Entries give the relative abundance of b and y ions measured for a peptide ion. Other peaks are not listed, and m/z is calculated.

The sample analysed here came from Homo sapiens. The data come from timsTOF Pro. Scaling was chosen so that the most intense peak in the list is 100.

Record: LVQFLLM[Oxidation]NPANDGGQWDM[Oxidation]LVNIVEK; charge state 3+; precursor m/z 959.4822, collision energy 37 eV
- x 341.218 int 38 annotation b3
- x 375.224 int 58 annotation y3
- x 481.273 int 70 annotation y8(2+)
- x 488.287 int 73 annotation b4
- x 488.308 int 60 annotation y4
- x 538.786 int 56 annotation y9(2+)
- x 601.371 int 100 annotation b5
- x 602.351 int 43 annotation y5
- x 631.826 int 63 annotation y10(2+)
- x 695.855 int 52 annotation y11(2+)
- x 701.419 int 20 annotation y6
- x 714.455 int 65 annotation b6
- x 724.366 int 40 annotation y12(2+)
- x 810.390 int 32 annotation y14(2+)
- x 814.503 int 23 annotation y7
- x 861.490 int 33 annotation b7
- x 867.412 int 44 annotation y15(2+)
- x 951.457 int 41 annotation y17(2+)
- x 961.539 int 77 annotation y8
- x 975.533 int 66 annotation b8
- x 1008.478 int 48 annotation y18(2+)
- x 1072.586 int 19 annotation b9
- x 1076.566 int 30 annotation y9
- x 1081.996 int 48 annotation y19(2+)
- x 1138.538 int 35 annotation y20(2+)
- x 1143.623 int 19 annotation b10
- x 1195.080 int 20 annotation y21(2+)
- x 1262.645 int 20 annotation y10
- x 1390.703 int 49 annotation y11
- x 1429.714 int 31 annotation b13

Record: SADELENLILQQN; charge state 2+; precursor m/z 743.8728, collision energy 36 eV
- x 261.119 int 75 annotation y2
- x 274.103 int 79 annotation b3
- x 389.178 int 91 annotation y3
- x 403.146 int 31 annotation b4
- x 502.262 int 80 annotation y4
- x 516.230 int 61 annotation b5
- x 615.346 int 63 annotation y5
- x 645.273 int 60 annotation b6
- x 728.430 int 58 annotation y6
- x 759.316 int 45 annotation b7
- x 842.473 int 37 annotation y7
- x 872.400 int 100 annotation b8
- x 985.484 int 26 annotation b9
- x 1084.600 int 7 annotation y9
- x 1354.685 int 36 annotation b12

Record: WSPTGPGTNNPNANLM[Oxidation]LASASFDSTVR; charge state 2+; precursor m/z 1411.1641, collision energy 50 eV
- x 462.267 int 87 annotation y4
- x 577.294 int 100 annotation y5
- x 626.293 int 68 annotation b6
- x 811.394 int 61 annotation y7
- x 969.464 int 61 annotation y9
- x 1012.448 int 35 annotation b10
- x 1040.501 int 76 annotation y10
- x 1153.585 int 30 annotation y11
- x 1223.544 int 92 annotation b12
- x 1413.704 int 15 annotation y13

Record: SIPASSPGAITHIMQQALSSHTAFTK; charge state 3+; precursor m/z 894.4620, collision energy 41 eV
- x 531.783 int 79 annotation y10(2+)
- x 567.314 int 41 annotation y5
- x 704.373 int 23 annotation y6
- x 746.385 int 49 annotation b15(2+)
- x 768.389 int 47 annotation b9
- x 781.903 int 34 annotation y14(2+)
- x 791.405 int 54 annotation y7
- x 810.414 int 77 annotation b16(2+)
- x 845.933 int 83 annotation b17(2+)
- x 850.433 int 44 annotation y15(2+)
- x 878.437 int 58 annotation y8
- x 900.957 int 30 annotation y16(2+)
- x 957.499 int 56 annotation y17(2+)
- x 991.521 int 46 annotation y9
- x 1021.528 int 47 annotation y19(2+)
- x 1062.558 int 35 annotation y10
- x 1070.054 int 100 annotation y20(2+)
- x 1108.560 int 35 annotation b22(2+)
- x 1113.570 int 32 annotation y21(2+)
- x 1157.086 int 11 annotation y22(2+)
- x 1190.616 int 39 annotation y11
- x 1192.605 int 53 annotation y23(2+)
- x 1241.131 int 52 annotation y24(2+)
- x 1449.715 int 33 annotation y13

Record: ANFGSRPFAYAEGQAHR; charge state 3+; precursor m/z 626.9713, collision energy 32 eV
- x 333.156 int 11 annotation b3
- x 349.172 int 27 annotation y6(2+)
- x 383.215 int 47 annotation y3
- x 384.691 int 26 annotation y7(2+)
- x 439.219 int 30 annotation b8(2+)
- x 466.223 int 20 annotation y8(2+)
- x 474.738 int 56 annotation b9(2+)
- x 477.209 int 30 annotation b5
- x 511.274 int 28 annotation y4
- x 556.270 int 51 annotation b10(2+)
- x 568.295 int 100 annotation y5
- x 623.802 int 39 annotation y11(2+)
- x 633.310 int 33 annotation b6
- x 656.309 int 18 annotation b12(2+)
- x 684.820 int 28 annotation b13(2+)
- x 697.338 int 80 annotation y6
- x 701.852 int 20 annotation y12(2+)
- x 745.368 int 28 annotation y13(2+)
- x 768.375 int 70 annotation y7
- x 773.879 int 73 annotation y14(2+)
- x 847.413 int 66 annotation y15(2+)
- x 877.432 int 19 annotation b8
- x 904.435 int 39 annotation y16(2+)
- x 931.438 int 46 annotation y8
- x 948.469 int 47 annotation b9
- x 1002.475 int 10 annotation y9
- x 1111.532 int 20 annotation b10
- x 1182.569 int 19 annotation b11
- x 1246.596 int 15 annotation y11
- x 1368.633 int 17 annotation b13

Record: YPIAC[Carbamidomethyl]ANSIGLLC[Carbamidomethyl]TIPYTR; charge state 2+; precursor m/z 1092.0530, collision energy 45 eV
- x 261.123 int 36 annotation b2
- x 374.207 int 18 annotation b3
- x 439.230 int 15 annotation y3
- x 445.245 int 31 annotation b4
- x 536.283 int 100 annotation y4
- x 605.275 int 32 annotation b5
- x 649.367 int 30 annotation y5
- x 676.312 int 13 annotation b6
- x 750.414 int 19 annotation y6
- x 790.355 int 20 annotation b7
- x 877.387 int 4 annotation b8
- x 910.445 int 15 annotation y7
- x 990.471 int 5 annotation b9
- x 1023.529 int 20 annotation y8
- x 1047.493 int 8 annotation b10
- x 1136.613 int 17 annotation y9
- x 1160.577 int 30 annotation b11
- x 1193.635 int 38 annotation y10
- x 1273.661 int 15 annotation b12
- x 1647.823 int 16 annotation b15

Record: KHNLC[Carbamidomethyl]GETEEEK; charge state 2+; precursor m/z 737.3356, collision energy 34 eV
- x 266.161 int 41 annotation b2
- x 276.155 int 100 annotation y2
- x 380.204 int 96 annotation b3
- x 405.198 int 42 annotation y3
- x 493.288 int 71 annotation b4
- x 534.241 int 46 annotation y4
- x 635.288 int 58 annotation y5
- x 653.319 int 79 annotation b5
- x 710.340 int 31 annotation b6
- x 764.331 int 51 annotation y6
- x 821.352 int 42 annotation y7
- x 839.383 int 32 annotation b7
- x 981.383 int 60 annotation y8
- x 1094.467 int 95 annotation y9
- x 1198.516 int 76 annotation b10
- x 1208.510 int 54 annotation y10

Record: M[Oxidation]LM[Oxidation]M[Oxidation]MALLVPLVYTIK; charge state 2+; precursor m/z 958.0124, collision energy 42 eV
- x 261.127 int 85 annotation b2
- x 361.245 int 79 annotation y3
- x 408.162 int 54 annotation b3
- x 524.308 int 74 annotation y4
- x 555.198 int 100 annotation b4
- x 623.376 int 64 annotation y5
- x 686.238 int 26 annotation b5
- x 757.275 int 46 annotation b6
- x 833.513 int 60 annotation y7
- x 870.359 int 74 annotation b7
- x 932.582 int 63 annotation y8
- x 983.443 int 59 annotation b8
- x 1045.666 int 53 annotation y9
- x 1082.512 int 60 annotation b9
- x 1158.750 int 37 annotation y10
- x 1229.787 int 80 annotation y11
- x 1360.827 int 37 annotation y12

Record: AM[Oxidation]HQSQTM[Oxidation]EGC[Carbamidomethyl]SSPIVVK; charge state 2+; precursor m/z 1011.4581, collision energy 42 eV
- x 345.250 int 90 annotation y3
- x 356.139 int 34 annotation b3
- x 484.197 int 78 annotation b4
- x 555.386 int 100 annotation y5
- x 571.229 int 34 annotation b5
- x 699.288 int 68 annotation b6
- x 729.451 int 32 annotation y7
- x 800.336 int 57 annotation b7
- x 889.481 int 65 annotation y8
- x 946.503 int 69 annotation y9
- x 947.371 int 26 annotation b8
- x 1076.414 int 34 annotation b9
- x 1133.435 int 13 annotation b10
- x 1222.581 int 78 annotation y11
- x 1467.530 int 13 annotation b13